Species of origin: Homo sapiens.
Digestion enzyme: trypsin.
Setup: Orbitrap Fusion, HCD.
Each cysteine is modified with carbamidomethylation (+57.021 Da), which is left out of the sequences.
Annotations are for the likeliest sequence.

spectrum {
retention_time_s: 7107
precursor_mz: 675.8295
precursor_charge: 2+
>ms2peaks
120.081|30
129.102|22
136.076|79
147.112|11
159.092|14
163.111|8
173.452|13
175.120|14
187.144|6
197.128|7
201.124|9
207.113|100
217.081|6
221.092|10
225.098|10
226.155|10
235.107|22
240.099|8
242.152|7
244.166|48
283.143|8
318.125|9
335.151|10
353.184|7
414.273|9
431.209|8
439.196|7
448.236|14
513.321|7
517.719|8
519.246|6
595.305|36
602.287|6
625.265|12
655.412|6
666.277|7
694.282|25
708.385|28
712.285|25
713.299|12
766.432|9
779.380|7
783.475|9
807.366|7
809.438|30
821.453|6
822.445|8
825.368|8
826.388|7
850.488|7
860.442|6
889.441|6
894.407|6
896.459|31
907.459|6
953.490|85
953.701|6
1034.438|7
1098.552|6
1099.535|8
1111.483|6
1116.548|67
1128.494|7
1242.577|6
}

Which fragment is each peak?
120.081 immonium F; 136.076 immonium Y; 175.120 y1; 207.113 a2; 221.092 internal YG; 235.107 b2; 318.125 y2-NH3; 335.151 y2; 431.209 y3-NH3; 448.236 y3; 595.305 y4; 625.265 b6-H2O; 708.385 y5; 809.438 y6; 896.459 y7; 953.490 y8; 1098.552 y9-H2O; 1099.535 y9-NH3; 1116.548 y9

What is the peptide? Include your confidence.
SFYGSTLFLCR
Posterior probability: 0.99
Also possible: n/a

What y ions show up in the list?
y1, y2, y3, y4, y5, y6, y7, y8 and y9.

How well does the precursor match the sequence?
Referenced to the computed m/z of 675.8292, the error is +0.5 ppm.

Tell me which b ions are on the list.
b2.